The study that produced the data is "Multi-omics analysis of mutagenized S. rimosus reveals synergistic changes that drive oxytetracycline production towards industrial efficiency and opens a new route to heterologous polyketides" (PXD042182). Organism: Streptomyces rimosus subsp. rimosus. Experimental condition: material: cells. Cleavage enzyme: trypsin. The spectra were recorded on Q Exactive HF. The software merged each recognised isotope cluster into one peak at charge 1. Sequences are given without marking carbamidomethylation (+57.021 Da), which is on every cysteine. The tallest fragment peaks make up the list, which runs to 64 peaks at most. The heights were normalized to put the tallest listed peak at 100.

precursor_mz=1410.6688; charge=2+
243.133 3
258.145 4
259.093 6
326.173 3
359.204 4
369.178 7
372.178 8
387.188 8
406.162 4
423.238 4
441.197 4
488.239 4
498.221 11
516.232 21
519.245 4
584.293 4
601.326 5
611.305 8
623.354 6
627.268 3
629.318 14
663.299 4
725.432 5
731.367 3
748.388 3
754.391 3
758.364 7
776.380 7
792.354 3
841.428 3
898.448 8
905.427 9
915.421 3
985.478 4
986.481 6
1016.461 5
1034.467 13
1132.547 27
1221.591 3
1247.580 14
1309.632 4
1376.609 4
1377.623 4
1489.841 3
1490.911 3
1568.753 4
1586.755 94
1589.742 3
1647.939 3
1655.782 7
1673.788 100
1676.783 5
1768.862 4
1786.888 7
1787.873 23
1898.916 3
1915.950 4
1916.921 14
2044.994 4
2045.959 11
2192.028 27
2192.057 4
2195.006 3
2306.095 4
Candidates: {"SGLEEIFEEISPIEDFSGSMSLTFR": "99%"}
Formula: C125H190N28O44S; Calculated monoisotopic mass: 2819.3211 Da; Matched intensity: 77%; Cleavages seen: 18 of 24; Species: Streptomyces rimosus; Residues whose order the peaks leave open: S1-L3, P12-I13, S21-L22, T23-R25
Fragment matches:
* 243.133 = int(LE)
* 258.145 = b3+
* 259.093 = int(EE)
* 369.178 = b4-H2O+
* 372.178 = int(LEE)
* 387.188 = b4+
* 406.162 = int(FEE)
* 423.238 = y3+
* 488.239 = a5+
* 498.221 = b5-H2O+
* 516.232 = b5+
* 519.245 = int(EEIF)
* 611.305 = b6-H2O+
* 623.354 = y5+
* 629.318 = b6+
* 748.388 = a7+
* 754.391 = y6+
* 758.364 = b7-H2O+
* 776.380 = b7+
* 841.428 = y7+
* 898.448 = y8+
* 905.427 = b8+
* 985.478 = y9+
* 1016.461 = b9-H2O+
* 1034.467 = b9+
* 1132.547 = y10+
* 1247.580 = y11+
* 1376.609 = y12+
* 1377.623 = y12+ 13C
* 1568.753 = y14-H2O+
* 1586.755 = y14+
* 1655.782 = y15-H2O+
* 1673.788 = y15+
* 1768.862 = y16-H2O+
* 1786.888 = y16+
* 1898.916 = y17-NH3+
* 2192.028 = y19+